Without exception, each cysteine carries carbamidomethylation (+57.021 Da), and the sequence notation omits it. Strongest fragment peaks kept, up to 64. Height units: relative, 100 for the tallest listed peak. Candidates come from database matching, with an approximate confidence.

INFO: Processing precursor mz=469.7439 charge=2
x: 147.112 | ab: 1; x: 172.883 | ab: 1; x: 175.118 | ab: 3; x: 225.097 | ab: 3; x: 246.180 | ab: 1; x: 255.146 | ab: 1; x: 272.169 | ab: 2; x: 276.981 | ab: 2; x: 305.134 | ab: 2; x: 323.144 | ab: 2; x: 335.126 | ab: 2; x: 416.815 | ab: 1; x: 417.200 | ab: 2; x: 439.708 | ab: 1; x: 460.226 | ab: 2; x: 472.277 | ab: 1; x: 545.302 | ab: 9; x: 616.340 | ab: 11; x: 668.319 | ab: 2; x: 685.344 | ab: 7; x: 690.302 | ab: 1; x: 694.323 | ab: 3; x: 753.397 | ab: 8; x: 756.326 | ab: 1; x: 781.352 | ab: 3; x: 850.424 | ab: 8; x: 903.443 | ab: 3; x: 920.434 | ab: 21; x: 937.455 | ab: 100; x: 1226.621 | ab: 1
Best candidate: ANHASSVPR
Estimated confidence: almost certain
Close rivals: n/a
Modified residues: none | Chemical formula: C38H63N15O13 | Monoisotopic mass: 937.4730 Da | Intensity explained: 18% | Protein match: Platelet endothelial cell adhesion molecule (PECAM1, P16284) | Observed mass: 937.473 Da
Assignments: 175.118: y1, 255.146: y2-17, 272.169: y2, 305.134: b3-18, 323.144: b3, 545.302: y5, 616.340: y6, 753.397: y7

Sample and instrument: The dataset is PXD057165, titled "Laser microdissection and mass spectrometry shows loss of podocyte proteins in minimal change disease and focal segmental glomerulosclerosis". The analysed material came from Homo sapiens. Experimental condition: material: kidney glomeruli (laser-microdissected, FFPE biopsy); clinical group: control (time zero kidney transplant). The proteins were cleaved with trypsin. Tandem mass spectra were obtained on Q Exactive.